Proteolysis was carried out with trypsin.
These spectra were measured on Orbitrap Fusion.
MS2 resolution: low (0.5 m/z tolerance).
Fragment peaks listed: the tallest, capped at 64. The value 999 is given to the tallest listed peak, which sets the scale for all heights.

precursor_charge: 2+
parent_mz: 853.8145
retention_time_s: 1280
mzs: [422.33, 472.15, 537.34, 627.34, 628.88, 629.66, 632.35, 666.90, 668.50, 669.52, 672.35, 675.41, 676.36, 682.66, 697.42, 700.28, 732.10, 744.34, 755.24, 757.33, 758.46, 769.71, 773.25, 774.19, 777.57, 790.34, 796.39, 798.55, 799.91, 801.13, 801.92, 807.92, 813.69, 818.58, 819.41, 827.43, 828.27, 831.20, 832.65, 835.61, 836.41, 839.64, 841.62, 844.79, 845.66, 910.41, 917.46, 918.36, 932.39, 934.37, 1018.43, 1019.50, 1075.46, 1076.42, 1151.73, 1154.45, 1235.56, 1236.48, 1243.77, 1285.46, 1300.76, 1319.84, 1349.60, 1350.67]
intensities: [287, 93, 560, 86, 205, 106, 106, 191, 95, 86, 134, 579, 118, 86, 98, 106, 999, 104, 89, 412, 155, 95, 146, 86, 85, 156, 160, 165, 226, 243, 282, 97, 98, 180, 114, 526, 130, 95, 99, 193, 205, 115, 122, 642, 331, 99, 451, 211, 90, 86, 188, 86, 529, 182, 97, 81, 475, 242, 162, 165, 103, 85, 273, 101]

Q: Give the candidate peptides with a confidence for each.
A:
1. DELNC[+57.0215]GTC[+57.0215]GYDSC[+57.0215]R (confidence 99%)

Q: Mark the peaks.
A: 732.10 -> y12²⁺, 844.79 -> parent-H2O²⁺, 675.41 -> y11²⁺, 537.34 -> y4, 1075.46 -> y9, 1235.56 -> y10, 917.46 -> y7, 757.33 -> y6, 422.33 -> y3, 1349.60 -> y11, 1236.48 -> y10 13C, 918.36 -> y7 13C, 1018.43 -> y8, 1076.42 -> y9 13C, 1285.46 -> b11, 796.39 -> y13²⁺, 790.34 -> b7, 758.46 -> y6 13C, 672.35 -> b6-NH3, 700.28 -> y5, 632.35 -> b5, 1350.67 -> y11 13C, 932.39 -> b8-H2O, 1019.50 -> y8 13C

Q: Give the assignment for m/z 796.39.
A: m/z 796.39: y13²⁺, the last 13 residues (ELNCGTCGYDSCR), charge 2+.

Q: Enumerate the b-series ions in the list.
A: b5, b7 and b11.